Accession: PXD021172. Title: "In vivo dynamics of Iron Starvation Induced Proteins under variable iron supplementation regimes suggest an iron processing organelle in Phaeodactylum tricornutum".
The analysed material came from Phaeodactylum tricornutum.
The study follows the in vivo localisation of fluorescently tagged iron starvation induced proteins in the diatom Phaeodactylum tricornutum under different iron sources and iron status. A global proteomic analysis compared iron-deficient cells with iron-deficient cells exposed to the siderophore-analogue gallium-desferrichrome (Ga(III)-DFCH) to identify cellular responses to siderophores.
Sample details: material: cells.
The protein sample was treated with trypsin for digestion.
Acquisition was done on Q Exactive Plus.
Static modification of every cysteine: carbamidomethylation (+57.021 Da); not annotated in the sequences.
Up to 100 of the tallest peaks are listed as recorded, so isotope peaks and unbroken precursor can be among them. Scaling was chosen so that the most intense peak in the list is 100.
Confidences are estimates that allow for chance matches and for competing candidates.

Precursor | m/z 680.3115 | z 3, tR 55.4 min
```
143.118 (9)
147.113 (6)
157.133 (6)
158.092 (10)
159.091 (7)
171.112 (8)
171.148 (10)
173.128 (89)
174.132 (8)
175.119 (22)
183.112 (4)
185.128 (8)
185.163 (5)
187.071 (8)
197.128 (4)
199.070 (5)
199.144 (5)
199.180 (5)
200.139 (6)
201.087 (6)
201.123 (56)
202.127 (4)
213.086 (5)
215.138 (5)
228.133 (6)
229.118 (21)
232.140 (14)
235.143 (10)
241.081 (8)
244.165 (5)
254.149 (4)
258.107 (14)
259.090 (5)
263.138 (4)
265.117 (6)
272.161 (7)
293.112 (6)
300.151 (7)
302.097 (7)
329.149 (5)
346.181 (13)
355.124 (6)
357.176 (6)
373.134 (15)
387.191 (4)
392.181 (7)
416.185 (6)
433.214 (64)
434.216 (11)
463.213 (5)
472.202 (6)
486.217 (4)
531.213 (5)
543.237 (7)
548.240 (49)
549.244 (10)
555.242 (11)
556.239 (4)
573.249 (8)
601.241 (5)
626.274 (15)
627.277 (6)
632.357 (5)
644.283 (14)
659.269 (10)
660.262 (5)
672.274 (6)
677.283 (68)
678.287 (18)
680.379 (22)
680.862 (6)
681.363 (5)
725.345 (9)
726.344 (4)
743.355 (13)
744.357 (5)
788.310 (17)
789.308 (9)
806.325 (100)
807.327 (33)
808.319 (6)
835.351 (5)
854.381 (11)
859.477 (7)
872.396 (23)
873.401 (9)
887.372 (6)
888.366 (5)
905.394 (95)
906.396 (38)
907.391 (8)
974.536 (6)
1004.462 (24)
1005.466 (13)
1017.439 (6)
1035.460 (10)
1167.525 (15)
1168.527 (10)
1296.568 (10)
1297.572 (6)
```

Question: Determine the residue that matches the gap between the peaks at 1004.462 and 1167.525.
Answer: Spacing 163.063 -> tyrosine (Y), residue mass 163.063.

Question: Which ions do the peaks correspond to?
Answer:
ion	m/z
y1 +R	175.12
y2 +G	232.14
y3 +N	346.18
y4 +S	433.21
y5 +D	548.24
y6 +E	677.28
y7 +E	806.33
y8 +V	905.39
y9 +V	1004.46
y10 +Y	1167.53
y11 +E	1296.57
b2 +SL	201.12
b3 +A	272.16
b6 +DGE	573.25
b7 +A	644.28
b8 +V	743.36
b9 +E	872.40
b10 +Y	1035.46
y1-NH3	158.09
y4-NH3	416.19
y5-NH3	531.21
y6-H2O	659.27
y6-NH3	660.26
y7-H2O	788.31
b2-H2O	183.11
b3-H2O	254.15
b6-H2O	555.24
b7-H2O	626.27
b8-H2O	725.35
b9-H2O	854.38
a2	173.13
a3	244.17
int. AV-CO	143.12
int. LA-CO	157.13
int. AV	171.11
int. VV-CO	171.15
int. LA	185.13
int. AD	187.07
int. VV	199.14
int. EA	201.09
int. VE	229.12
int. YV-CO	235.14
int. EE-H2O	241.08
int. GEA	258.11
int. EE	259.09
int. YV	263.14
int. EY-CO	265.12
int. EY	293.11
int. DGE	302.10
int. LADG	357.18
int. ADGE	373.13
int. VEY	392.18
a2 iso1	174.13
b2 iso1	202.13
y4 iso1	434.22
y5 iso1	549.24
b7-H2O iso1	627.28
y6 iso1	678.29
b8-H2O iso1	726.34
b8 iso1	744.36
y7-H2O iso1	789.31
y7 iso1	807.33
b9 iso1	873.40
y8 iso1	906.40
y9 iso1	1005.47
y10 iso1	1168.53
y11 iso1	1297.57

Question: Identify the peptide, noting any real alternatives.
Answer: {"SLADGEAVEYVVEEDSNGR": "confident, 99%"}

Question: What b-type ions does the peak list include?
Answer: b2, b3, b6, b7, b8, b9 and b10.